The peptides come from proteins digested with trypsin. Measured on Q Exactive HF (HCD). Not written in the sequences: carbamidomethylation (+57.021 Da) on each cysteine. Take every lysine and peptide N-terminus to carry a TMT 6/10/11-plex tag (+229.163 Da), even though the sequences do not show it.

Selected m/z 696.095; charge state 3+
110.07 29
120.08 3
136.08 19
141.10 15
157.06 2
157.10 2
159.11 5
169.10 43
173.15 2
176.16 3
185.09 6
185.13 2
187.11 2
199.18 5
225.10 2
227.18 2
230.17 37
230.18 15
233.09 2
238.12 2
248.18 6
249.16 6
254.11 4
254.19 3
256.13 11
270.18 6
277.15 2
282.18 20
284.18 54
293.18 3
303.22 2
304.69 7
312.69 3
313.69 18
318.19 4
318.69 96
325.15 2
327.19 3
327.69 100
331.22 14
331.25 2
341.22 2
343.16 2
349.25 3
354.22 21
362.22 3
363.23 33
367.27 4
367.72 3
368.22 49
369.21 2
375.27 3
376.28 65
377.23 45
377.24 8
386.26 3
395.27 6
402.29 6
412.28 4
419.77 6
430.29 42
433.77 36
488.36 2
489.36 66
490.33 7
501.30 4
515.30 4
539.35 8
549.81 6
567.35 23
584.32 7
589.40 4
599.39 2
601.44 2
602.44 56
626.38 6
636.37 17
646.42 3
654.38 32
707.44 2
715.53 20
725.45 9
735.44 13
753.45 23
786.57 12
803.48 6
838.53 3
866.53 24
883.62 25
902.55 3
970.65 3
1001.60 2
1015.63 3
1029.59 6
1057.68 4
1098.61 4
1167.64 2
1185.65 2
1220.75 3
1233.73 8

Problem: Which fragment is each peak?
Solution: 376.28 is y1, 489.36 is y2, 602.44 is y3, 715.53 is y4, 786.57 is y5, 883.62 is y6, 970.65 is y7, 1057.68 is y8, 1220.75 is y9, 331.22 is b1, 430.29 is b2, 567.35 is b3, 284.18 is b3++, 654.38 is b4, 327.69 is b4++, 753.45 is b5, 377.23 is b5++, 866.53 is b6, 433.77 is b6++, 1029.59 is b7, 515.30 is b7++, 412.28 is b2-H2O, 636.37 is b4-H2O, 318.69 is b4-H2O++, 735.44 is b5-H2O, 368.22 is b5-H2O++, 1098.61 is b8-H2O, 549.81 is b8-H2O++, 1185.65 is b9-H2O, 303.22 is a1, 402.29 is a2, 539.35 is a3, 626.38 is a4, 725.45 is a5, 838.53 is a6, 1001.60 is a7, 141.10 is PA-CO internal, 157.10 is SP-CO internal, 159.11 is SV-CO internal, 169.10 is PA internal, 185.09 is SP internal, 185.13 is AI internal, 187.11 is SV internal, 199.18 is IL-CO internal, 225.10 is HS internal, 227.18 is IL internal, 238.12 is SPA-H2O internal, 249.16 is LY-CO internal, 256.13 is SPA internal, 277.15 is LY internal, 282.18 is PAI internal, 343.16 is SSPA internal, 369.21 is SPAI internal, 395.27 is PAIL internal, 110.07 is imm. H, 136.08 is imm. Y, 230.17 is whole tag

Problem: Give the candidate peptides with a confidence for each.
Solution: TVHSVLYSSPAILLK (very high, 99%)

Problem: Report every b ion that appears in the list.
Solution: b1, b2, b3, b4, b5, b6 and b7.